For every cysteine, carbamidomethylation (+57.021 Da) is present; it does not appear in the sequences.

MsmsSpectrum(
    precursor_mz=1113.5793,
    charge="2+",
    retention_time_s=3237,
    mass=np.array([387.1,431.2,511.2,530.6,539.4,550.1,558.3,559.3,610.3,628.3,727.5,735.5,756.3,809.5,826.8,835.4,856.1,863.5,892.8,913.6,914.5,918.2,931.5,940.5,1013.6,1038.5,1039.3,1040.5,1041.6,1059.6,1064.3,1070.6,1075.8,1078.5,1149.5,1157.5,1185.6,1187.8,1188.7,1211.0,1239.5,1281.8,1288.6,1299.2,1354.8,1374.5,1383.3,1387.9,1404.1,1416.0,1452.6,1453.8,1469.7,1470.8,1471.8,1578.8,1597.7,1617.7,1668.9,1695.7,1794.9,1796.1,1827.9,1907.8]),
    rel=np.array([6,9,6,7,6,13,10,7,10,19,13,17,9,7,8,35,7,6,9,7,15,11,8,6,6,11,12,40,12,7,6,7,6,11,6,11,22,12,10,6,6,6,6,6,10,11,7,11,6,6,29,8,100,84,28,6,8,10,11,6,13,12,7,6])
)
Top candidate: VVGGEDAKPGQFPWQVVLNGK isolated at M+1
Probability: 35%
Competing matches: VVGGEDAKPGQFPWQVVLN(deam)GK [35%]; VVGGEDAKPGQFPWQ(deam)VVLNGK [15%]
Source protein: Coagulation factor IX (F9, P00740)
Position in protein: 227-247
Organism: Homo sapiens
Precursor neutral mass: 2225.144 Da (M+1 peak)
Fragment annotation, assuming the first: 431.2 -> y4, 610.3 -> b7-H2O, 628.3 -> b7, 735.5 -> y13(2+), 756.3 -> b8, 835.4 -> b9-H2O or y15(2+), 892.8 -> y16(2+), 1038.5 -> b11, 1040.5 -> y9, 1041.6 -> y9 13C, 1185.6 -> b12, 1187.8 -> y10, 1188.7 -> y10 13C, 1452.6 -> y13-NH3, 1453.8 -> y13-NH3 13C, 1469.7 -> y13, 1470.8 -> y13 13C, 1578.8 -> b15-H2O, 1668.9 -> y15, 1695.7 -> b16, 1794.9 -> b17, 1907.8 -> b18

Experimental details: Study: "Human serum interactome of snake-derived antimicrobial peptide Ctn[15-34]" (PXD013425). Biological source: Homo sapiens. The digest was prepared with trypsin. The instrument in this experiment was LTQ Orbitrap Velos; ions were fragmented by CID. Fragment masses are of low resolution, good to about 0.5 m/z.